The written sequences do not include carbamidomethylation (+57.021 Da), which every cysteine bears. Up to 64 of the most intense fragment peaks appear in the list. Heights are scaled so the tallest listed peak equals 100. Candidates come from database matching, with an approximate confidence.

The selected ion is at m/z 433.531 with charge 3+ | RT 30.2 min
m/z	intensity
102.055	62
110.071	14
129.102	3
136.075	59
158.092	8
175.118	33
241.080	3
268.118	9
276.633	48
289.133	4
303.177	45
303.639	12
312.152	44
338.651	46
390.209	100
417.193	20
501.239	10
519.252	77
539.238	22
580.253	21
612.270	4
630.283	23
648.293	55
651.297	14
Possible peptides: {"CKQYAEESGAR": "99%"}
Calculated monoisotopic mass: 1297.5721 Da
Matched intensity: 72%
Backbone bonds with an ion: 8 of 10
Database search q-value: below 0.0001
Protein's organism: Pseudomonas putida
Observed mass: 1297.571 Da
What each peak is:
102.055	62	imm. E
110.071	14	none
129.102	3	none
136.075	59	imm. Y
158.092	8	y(1)-NH3+
175.118	33	y(1)+
241.080	3	none
268.118	9	none
276.633	48	none
289.133	4	b(2)+
303.177	45	y(3)+
303.639	12	none
312.152	44	none
338.651	46	none
390.209	100	y(4)+
417.193	20	b(3)+
501.239	10	y(5)-H2O+
519.252	77	y(5)+
539.238	22	none
580.253	21	b(4)+
612.270	4	none
630.283	23	y(6)-H2O+
648.293	55	y(6)+
651.297	14	b(5)+

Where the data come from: The sample derives from Pseudomonas putida KT2440. Experimental condition: strain: PaW85 (KT2440 isogenic); material: whole cells; genotype: wild type; medium: M9 glucose + casamino acids; time: mid-log phase. The digestion used trypsin. MS instrument: LTQ Orbitrap XL.